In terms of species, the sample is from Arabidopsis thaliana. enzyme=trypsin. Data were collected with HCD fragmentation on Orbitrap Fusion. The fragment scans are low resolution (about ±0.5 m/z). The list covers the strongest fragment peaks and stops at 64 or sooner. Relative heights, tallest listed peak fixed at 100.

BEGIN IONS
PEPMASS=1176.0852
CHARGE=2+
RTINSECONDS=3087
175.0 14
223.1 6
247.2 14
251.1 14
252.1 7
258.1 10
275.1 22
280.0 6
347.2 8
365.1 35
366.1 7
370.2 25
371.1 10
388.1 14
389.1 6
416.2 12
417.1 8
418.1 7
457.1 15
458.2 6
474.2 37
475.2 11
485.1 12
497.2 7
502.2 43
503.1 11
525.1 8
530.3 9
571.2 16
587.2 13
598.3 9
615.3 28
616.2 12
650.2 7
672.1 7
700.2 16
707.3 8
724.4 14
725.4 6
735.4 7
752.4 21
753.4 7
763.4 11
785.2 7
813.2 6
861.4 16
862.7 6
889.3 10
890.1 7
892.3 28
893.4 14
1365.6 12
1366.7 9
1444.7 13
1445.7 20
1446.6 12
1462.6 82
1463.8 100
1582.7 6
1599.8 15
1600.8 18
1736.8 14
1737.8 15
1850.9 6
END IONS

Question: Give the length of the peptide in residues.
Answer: 20 amino acid residues.

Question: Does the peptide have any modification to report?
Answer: No, nothing to report.

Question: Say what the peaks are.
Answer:
175.0,y(1)
650.2,y(5)
763.4,y(6)
892.3,y(7)
1365.6,y(12)
1462.6,y(13)
1599.8,y(14)
1736.8,y(15)
365.1,b(3)
502.2,b(4)
615.3,b(5)
752.4,b(6)
889.3,b(7)
1444.7,y(13)-18
1445.7,y(13)-17
1582.7,y(14)-17
347.2,b(3)-18
485.1,b(4)-17
598.3,b(5)-17
735.4,b(6)-17
474.2,a(4)
587.2,a(5)
724.4,a(6)
861.4,a(7)
366.1,b(3) 13C
503.1,b(4) 13C
616.2,b(5) 13C
753.4,b(6) 13C
893.4,y(7) 13C
1366.7,y(12) 13C
1446.6,y(13)-17 13C
1600.8,y(14) 13C
1737.8,y(15) 13C

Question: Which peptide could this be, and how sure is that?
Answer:
- INHHLHHPPSSSDEISQFLR (0.99)

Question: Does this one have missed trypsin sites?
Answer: The peptide contains none.

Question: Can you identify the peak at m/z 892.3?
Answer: Peak m/z 892.3 -> y(7): the last 7 residues (EISQFLR), charge 1+.

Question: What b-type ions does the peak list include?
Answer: b3, b4, b5, b6 and b7.